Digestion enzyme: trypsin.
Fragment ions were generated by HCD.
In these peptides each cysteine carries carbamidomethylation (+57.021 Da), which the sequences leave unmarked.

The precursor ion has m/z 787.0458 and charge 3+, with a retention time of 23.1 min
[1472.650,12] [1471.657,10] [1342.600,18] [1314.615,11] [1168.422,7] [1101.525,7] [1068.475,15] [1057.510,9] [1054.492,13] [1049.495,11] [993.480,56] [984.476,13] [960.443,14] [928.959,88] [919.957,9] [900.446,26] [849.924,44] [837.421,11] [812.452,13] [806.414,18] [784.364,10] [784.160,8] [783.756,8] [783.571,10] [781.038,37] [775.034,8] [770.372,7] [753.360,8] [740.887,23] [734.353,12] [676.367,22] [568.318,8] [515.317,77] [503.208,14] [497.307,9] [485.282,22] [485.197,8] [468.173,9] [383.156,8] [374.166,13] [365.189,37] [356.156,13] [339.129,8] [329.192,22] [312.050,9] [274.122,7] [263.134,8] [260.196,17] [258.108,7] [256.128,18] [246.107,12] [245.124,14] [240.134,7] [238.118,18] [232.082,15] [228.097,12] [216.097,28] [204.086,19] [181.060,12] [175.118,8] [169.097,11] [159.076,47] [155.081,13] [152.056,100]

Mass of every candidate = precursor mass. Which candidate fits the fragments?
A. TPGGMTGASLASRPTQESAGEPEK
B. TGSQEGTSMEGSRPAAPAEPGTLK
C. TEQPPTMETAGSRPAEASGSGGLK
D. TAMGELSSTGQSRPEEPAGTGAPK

Best fit: B
b and y ions with a match: 1 for A, 15 for B, 2 for C and 0 for D.

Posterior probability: 0.99
Explained peaks: internal-PG (155.08), b2 (159.08), internal-PA (169.10), internal-SQ (216.10), b3-H2O (228.10), internal-PGT-H2O (238.12), internal-PAA (240.13), b3 (246.11), internal-PGT (256.13), internal-QE (258.11), y2 (260.20), b4-H2O (356.16), b4 (374.17), b5-H2O (485.20), y5-H2O (497.31), b5 (503.21), y5 (515.32), y14^2+ (676.37), y22^3+ (734.35), y15^2+ (740.89), y23^3+ (753.36), precursor-H2O^3+ (781.04), y16^2+ (806.41), y8 (812.45), y17^2+ (849.92), y18^2+ (900.45), y19-H2O^2+ (919.96), y19^2+ (928.96), y20-H2O^2+ (984.48), y20^2+ (993.48), y21^2+ (1057.51)